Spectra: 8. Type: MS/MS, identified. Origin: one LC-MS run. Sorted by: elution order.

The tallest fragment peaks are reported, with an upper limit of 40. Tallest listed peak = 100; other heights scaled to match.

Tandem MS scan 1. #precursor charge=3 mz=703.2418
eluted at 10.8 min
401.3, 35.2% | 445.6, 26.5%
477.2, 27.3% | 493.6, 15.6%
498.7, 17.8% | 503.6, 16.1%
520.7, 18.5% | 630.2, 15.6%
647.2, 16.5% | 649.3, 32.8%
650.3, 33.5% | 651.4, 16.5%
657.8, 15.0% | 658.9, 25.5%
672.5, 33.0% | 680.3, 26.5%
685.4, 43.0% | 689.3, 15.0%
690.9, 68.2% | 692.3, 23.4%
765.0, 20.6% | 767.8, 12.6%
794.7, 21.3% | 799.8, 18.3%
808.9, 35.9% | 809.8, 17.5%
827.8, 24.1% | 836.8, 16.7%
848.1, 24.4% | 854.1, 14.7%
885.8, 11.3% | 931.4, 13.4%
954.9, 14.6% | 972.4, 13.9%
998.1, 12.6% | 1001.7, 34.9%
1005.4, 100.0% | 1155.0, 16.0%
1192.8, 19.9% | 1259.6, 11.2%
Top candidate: SEDC(+57.02)SQSC(+57.02)GTC(+57.02)GEEC(+57.02)ADR, 0.90
Formula: C74H118N26O38S4 | Calculated monoisotopic mass: 2106.6983 Da | Share of listed intensity explained: 14% | Order not fixed by the main ion series: S1-C4, S5-C11, G12-E13, E14-R18
Marked peaks: y4-H2O = 503.6; y5 = 650.3; y5 M+1 = 651.4; b14++ or b7 = 794.7; y14++ = 808.9; y7 = 836.8

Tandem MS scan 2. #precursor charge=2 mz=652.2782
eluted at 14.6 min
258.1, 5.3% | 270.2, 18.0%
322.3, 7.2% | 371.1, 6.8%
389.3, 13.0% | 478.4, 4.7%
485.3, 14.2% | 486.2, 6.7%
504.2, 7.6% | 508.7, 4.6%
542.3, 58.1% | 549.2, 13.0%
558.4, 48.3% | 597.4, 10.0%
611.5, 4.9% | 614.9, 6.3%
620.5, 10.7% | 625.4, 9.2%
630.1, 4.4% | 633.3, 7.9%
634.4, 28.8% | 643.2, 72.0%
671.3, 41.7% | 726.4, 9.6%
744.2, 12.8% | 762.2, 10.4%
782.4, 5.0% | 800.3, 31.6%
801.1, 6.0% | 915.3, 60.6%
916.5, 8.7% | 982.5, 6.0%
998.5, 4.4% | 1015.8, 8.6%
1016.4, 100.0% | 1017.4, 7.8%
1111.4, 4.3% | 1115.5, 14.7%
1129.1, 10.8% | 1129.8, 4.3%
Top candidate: STVTDEEGYM(+15.99)R, 0.99
Formula: C52H82N14O23S | Calculated monoisotopic mass: 1302.5398 Da | Share of listed intensity explained: 82% | Order not fixed by the main ion series: S1-T2, M10-R11
Marked peaks: b3-H2O = 270.2; y2 = 322.3; b4-H2O = 371.1; b4 = 389.3; y3 = 485.3; b5 = 504.2; y8++ = 508.7; y4 = 542.3; y9-H2O++ = 549.2; y9++ = 558.4; b6 = 633.3; precursor-H2O++ = 643.2; y5 = 671.3; b7-H2O = 744.2; b7 = 762.2; y6-H2O = 782.4; y6 = 800.3; y7 = 915.3; y7 M+1 = 916.5; b9 = 982.5; y8-H2O = 998.5; y8 = 1016.4; y8 M+1 = 1017.4; b10-H2O = 1111.4; y9 = 1115.5

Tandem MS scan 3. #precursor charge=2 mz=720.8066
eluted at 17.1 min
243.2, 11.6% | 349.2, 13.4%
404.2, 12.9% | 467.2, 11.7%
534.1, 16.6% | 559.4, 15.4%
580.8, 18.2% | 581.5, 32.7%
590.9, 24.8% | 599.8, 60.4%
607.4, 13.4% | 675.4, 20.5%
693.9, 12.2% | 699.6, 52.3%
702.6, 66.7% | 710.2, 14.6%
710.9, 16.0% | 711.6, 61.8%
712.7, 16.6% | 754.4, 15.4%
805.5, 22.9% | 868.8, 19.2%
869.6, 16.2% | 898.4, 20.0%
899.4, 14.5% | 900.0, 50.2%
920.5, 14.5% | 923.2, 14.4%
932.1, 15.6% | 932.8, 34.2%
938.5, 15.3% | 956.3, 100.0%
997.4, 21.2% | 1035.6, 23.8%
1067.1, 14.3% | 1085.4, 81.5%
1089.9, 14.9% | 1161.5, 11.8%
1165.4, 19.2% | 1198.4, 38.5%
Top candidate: EILESDM(+15.99)TDDEK, 0.99
Formula: C57H93N13O28S | Calculated monoisotopic mass: 1439.5974 Da | Share of listed intensity explained: 41% | Order not fixed by the main ion series: E1-I2, S5-D6, T8-D10, E11-K12
Marked peaks: b2 = 243.2; b4-H2O = 467.2; y10-H2O++ = 590.9; y10++ = 599.8; y5 = 607.4; precursor-H2O++ = 711.6; y6 = 754.4; y8 = 956.3; y9 = 1085.4; b10 = 1165.4; y10 = 1198.4

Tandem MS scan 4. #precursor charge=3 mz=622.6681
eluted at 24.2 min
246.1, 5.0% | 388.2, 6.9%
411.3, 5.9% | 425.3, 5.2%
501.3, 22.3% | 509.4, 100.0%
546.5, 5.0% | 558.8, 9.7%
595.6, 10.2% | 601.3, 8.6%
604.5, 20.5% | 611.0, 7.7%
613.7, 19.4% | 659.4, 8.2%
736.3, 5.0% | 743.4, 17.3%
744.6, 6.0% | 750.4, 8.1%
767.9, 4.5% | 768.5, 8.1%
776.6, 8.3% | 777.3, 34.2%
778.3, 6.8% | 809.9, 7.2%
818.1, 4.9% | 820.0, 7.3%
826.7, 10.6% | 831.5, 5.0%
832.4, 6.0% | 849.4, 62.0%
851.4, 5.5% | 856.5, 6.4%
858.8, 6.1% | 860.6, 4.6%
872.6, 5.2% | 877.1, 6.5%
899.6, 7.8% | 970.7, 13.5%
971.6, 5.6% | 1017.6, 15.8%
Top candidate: ITVNHANVPNM(+15.99)LGQITK, 0.99
Formula: C80H136N24O25S | Calculated monoisotopic mass: 1864.9829 Da | Share of listed intensity explained: 64% | Order not fixed by the main ion series: N4-N7, P9-M11, G13-I15
Marked peaks: b4-NH3 = 411.3; b8++ = 425.3; y9++ = 509.4; y5 = 546.5; y10++ = 558.8; b11-H2O++ = 595.6; b11++ = 604.5; y6 = 659.4; b7 = 750.4; y14++ = 777.3; b15++ = 809.9; y15++ = 826.7; b8-H2O = 831.5; b8-NH3 = 832.4; b8 = 849.4; b16-H2O++ = 851.4; b16++ = 860.6; y16++ = 877.1; y9 = 1017.6

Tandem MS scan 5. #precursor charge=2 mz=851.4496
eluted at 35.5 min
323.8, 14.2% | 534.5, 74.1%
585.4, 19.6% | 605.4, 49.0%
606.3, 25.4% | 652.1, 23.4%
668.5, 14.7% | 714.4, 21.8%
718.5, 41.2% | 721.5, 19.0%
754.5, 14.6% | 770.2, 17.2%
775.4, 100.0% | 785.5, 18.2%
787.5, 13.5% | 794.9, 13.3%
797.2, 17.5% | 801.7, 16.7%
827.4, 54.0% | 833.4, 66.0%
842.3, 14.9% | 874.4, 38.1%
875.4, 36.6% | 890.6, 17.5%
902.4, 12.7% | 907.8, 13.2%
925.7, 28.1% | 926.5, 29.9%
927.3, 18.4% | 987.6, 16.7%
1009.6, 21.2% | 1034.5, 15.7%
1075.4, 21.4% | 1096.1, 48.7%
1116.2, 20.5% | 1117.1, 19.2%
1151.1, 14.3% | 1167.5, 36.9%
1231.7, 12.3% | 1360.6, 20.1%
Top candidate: VQEEVEIVGLAEETR with an M+1 precursor, 0.90
Formula: C72H121N19O28 | Calculated monoisotopic mass: 1699.8628 Da | Share of listed intensity explained: 51% | Order not fixed by the main ion series: Q2-V5, E12-R15
Marked peaks: y4 = 534.5; b5 = 585.4; y5 = 605.4; y5 M+1 = 606.3; b6 = 714.4; y6 = 718.5; y7 = 775.4; y14++ = 801.7; b7 = 827.4; precursor-H2O++ = 842.3; y8 = 874.4; b8 = 926.5; b8 M+1 = 927.3; y9 = 987.6; b11 = 1167.5

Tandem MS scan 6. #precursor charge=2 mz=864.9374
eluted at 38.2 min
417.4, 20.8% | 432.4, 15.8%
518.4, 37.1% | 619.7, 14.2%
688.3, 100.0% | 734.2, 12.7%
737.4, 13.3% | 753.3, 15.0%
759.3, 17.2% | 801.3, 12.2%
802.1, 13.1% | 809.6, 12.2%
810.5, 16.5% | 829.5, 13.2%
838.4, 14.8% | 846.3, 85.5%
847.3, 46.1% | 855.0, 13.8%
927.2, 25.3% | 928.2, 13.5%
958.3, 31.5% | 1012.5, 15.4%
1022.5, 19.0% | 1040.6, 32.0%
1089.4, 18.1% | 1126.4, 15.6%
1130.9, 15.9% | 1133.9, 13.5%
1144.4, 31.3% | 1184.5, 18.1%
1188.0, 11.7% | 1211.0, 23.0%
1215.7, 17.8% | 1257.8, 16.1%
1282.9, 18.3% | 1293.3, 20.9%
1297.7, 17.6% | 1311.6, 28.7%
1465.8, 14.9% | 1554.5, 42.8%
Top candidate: SVDLVAGEGENLLDAAR, 0.90
Formula: C72H121N21O28 | Calculated monoisotopic mass: 1727.8690 Da | Share of listed intensity explained: 20% | Order not fixed by the main ion series: S1-V5, G7-E8, G9-L12, D14-A16
Marked peaks: b8-H2O = 753.3; y9 = 958.3; y11-H2O = 1126.4; y11 = 1144.4; b12 = 1184.5; y12 = 1215.7; b13 = 1297.7; b16 = 1554.5

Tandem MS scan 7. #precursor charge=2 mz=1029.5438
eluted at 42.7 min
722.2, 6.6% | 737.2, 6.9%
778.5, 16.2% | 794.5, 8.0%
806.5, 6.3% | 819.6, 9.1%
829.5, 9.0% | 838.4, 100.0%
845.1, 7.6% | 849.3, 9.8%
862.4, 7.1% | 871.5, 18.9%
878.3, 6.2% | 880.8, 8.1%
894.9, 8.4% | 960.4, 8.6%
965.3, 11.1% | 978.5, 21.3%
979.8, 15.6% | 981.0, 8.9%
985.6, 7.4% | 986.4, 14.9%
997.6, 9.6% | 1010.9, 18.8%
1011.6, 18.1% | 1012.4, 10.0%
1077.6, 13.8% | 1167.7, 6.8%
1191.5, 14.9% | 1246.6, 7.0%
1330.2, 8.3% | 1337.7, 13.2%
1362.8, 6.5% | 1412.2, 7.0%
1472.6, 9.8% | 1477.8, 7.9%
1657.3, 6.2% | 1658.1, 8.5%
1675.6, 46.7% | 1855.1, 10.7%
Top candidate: VGIIPTGTELVEAGEAM(+15.99)AVGK, 0.99
Formula: C89H152N22O31S | Calculated monoisotopic mass: 2057.0715 Da | Share of listed intensity explained: 36% | Order not fixed by the main ion series: V1-I4, P5-T6, G7-L10, E12-A13, E15-V19, G20-K21
Marked peaks: y8 = 778.5; y17-H2O++ = 829.5; y17++ = 838.4; y10 = 978.5; y11 = 1077.6; b14 = 1337.7; y15 = 1477.8; b19 = 1855.1

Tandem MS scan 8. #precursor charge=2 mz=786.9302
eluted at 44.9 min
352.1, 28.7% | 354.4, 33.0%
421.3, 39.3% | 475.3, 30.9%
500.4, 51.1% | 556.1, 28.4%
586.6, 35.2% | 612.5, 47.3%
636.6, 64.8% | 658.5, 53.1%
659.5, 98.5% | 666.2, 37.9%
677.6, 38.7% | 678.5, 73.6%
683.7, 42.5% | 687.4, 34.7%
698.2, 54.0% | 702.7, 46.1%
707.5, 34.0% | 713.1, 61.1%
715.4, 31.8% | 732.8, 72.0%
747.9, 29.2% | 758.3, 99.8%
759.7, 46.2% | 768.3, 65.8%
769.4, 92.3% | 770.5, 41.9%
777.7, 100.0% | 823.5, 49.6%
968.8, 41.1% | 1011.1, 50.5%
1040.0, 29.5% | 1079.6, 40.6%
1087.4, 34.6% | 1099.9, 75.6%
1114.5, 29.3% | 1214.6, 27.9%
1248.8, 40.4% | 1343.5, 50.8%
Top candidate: TQEDLDIVSLAGALK, 0.99
Formula: C68H117N17O25 | Calculated monoisotopic mass: 1571.8407 Da | Share of listed intensity explained: 17% | Order not fixed by the main ion series: T1-D4, L5-V8, S9-L10, A11-K15
Marked peaks: y7 = 659.5; precursor-H2O++ = 777.7; y11 = 1099.9; b10 = 1114.5; y12 or a12 = 1214.6

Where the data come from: Species in the dataset: Acetobacterium wieringae and Anaerotignum neopropionicum DSM 3847. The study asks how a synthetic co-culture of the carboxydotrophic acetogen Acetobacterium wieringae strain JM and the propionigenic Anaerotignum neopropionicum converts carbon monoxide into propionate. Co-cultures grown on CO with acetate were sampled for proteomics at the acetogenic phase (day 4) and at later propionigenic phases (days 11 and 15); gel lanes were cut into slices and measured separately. Sample conditions: strain: Acetobacterium wieringae strain JM + Anaerotignum neopropionicum DSM 3847; material: cell pellet; treatment: carbon monoxide with 20 mM acetate; medium: basal medium with 1 mM formate, 0.1 g/L yeast extract, 20 mM acetate, CO/N2/CO2 (50:30:20) headspace; time: day 15; extract: SDS lysate, in-gel trypsin digest; fraction: gel slice 1. Digestion: trypsin. The mass spectrometer used was LTQ Orbitrap, with CID as the fragmentation method. Fragment tolerance: 0.5 m/z.